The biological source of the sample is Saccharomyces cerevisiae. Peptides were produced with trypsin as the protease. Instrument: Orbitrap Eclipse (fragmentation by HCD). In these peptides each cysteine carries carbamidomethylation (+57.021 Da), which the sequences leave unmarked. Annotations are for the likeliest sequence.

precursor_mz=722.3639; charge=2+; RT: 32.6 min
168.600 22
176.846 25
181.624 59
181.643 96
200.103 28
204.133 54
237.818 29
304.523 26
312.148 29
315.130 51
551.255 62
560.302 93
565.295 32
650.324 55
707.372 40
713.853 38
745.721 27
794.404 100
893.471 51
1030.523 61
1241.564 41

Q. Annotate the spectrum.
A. {"204.133": "y2 +GK", "560.302": "y6", "707.372": "y7 +F", "794.404": "y8 +S", "893.471": "y9 +V", "1030.523": "y10 +H", "565.295": "y11++ +V", "200.103": "b2 +AQ", "315.130": "b3 +D", "551.255": "b5 +VH", "650.324": "b6 +V", "713.853": "precursor-NH3++"}

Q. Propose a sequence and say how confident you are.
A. AQDVHVSFPSTAGK [confident]